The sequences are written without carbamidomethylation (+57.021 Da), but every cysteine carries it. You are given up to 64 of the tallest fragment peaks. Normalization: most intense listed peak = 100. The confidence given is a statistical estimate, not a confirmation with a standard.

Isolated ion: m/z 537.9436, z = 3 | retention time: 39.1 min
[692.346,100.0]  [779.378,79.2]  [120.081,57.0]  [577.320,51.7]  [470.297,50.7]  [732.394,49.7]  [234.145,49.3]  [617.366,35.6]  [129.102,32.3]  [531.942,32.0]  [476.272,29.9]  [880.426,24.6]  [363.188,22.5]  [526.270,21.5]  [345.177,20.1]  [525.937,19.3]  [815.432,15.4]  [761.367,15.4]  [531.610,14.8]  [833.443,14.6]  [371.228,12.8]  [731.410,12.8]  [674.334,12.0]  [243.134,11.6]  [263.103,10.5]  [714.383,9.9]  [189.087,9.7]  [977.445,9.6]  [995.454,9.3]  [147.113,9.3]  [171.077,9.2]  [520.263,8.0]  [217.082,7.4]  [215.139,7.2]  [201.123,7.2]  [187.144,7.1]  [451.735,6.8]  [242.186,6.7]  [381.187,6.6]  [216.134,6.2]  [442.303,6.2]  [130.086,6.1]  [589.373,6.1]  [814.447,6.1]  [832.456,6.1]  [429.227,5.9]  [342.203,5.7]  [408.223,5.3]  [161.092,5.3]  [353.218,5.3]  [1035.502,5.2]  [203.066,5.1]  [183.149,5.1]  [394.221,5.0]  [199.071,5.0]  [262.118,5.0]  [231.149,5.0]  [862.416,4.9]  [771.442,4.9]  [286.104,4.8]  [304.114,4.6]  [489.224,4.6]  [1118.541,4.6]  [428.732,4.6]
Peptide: KLEVFN(+0.98)TSDTLESK 98%
Error: +3.1 ppm
Cleavages seen: 12 of 13
Organism: Caenorhabditis elegans
Order not shown by the fragments: K1-L2
Fragment annotation: [(147.11, "y(1)"), (234.15, "y(2)"), (363.19, "y(3)"), (476.27, "y(4)"), (577.32, "y(5)"), (692.35, "y(6)"), (779.38, "y(7)"), (880.43, "y(8)"), (995.45, "y(9)"), (242.19, "b(2)"), (371.23, "b(3)"), (470.30, "b(4)"), (617.37, "b(5)"), (732.39, "b(6)"), (833.44, "b(7)"), (1035.50, "b(9)"), (129.10, "y(1)-H2O"), (130.09, "y(1)-NH3"), (216.13, "y(2)-H2O"), (345.18, "y(3)-H2O"), (674.33, "y(6)-H2O"), (761.37, "y(7)-H2O"), (381.19, "y(7)-H2O 2+"), (862.42, "y(8)-H2O"), (977.45, "y(9)-H2O"), (489.22, "y(9)-H2O 2+"), (353.22, "b(3)-H2O"), (714.38, "b(6)-H2O"), (815.43, "b(7)-H2O"), (408.22, "b(7)-H2O 2+"), (451.74, "b(8)-H2O 2+"), (1118.54, "b(10)-H2O"), (442.30, "a(4)"), (589.37, "a(5)"), (531.94, "precursor-H2O 3+"), (161.09, "internal TS-CO"), (171.08, "internal TS-H2O"), (187.14, "internal TL-CO"), (189.09, "internal TS"), (199.07, "internal N(+0.98)T-H2O"), (203.07, "internal SD"), (215.14, "internal TL"), (217.08, "internal N(+0.98)T"), (243.13, "internal LE"), (263.10, "internal FN(+0.98)"), (286.10, "internal N(+0.98)TS-H2O"), (304.11, "internal N(+0.98)TS"), (342.20, "internal LEV"), (120.08, "imm(F)")]

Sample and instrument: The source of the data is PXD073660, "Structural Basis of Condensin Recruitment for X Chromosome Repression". The sample was taken from Caenorhabditis elegans. Sample conditions: treatment: BS3 cross-linking; dose: 0.5 mM BS3; extract: in-gel trypsin digest of cross-linked bands. The peptides come from proteins digested with trypsin. Acquired on Orbitrap Ascend.